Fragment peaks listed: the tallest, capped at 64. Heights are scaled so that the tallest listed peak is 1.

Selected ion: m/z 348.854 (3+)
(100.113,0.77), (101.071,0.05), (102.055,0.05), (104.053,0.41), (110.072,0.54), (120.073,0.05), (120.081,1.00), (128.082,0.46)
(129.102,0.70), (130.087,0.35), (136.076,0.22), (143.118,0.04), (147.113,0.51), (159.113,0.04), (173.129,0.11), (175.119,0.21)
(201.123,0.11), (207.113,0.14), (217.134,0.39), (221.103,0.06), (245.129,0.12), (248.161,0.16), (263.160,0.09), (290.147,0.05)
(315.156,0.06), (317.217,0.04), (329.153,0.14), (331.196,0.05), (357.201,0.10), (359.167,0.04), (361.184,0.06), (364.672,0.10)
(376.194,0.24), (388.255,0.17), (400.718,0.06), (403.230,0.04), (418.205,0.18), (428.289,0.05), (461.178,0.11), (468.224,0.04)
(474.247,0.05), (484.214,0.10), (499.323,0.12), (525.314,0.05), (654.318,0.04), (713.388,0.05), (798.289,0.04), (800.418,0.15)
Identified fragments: {"y1 +K": 147.113, "y3 +AV": 317.217, "y3 2+": 159.113, "y4 +A": 388.255, "y5 +H": 525.314, "y5 2+": 263.160, "y7 +ST": 713.388, "y7 2+": 357.201, "y8 +S": 800.418, "y8 2+": 400.718, "y9 2+ +F": 474.247, "b2 +PF": 245.129, "b6 2+": 329.153, "b7 2+ +A": 364.672, "y1-H2O": 129.102, "y1-NH3": 130.087, "a2": 217.134, "imm. H": 110.072, "imm. F": 120.081}
Suggested sequence: PFSSTHAAVK
Confidence: very strong
Monoisotopic mass: 1043.5400 Da
Intensity explained: 53%
Source protein: Nuclear mitotic apparatus protein 1 (Numa1, E9Q7G0)
Position in protein: 946-955
Species: Mus musculus
Residues whose order the peaks leave open: S4-T5, A8-V9

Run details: Origin (species): Mus musculus. Conditions of this sample: material: brain. Digestion: trypsin. MS used: Q Exactive.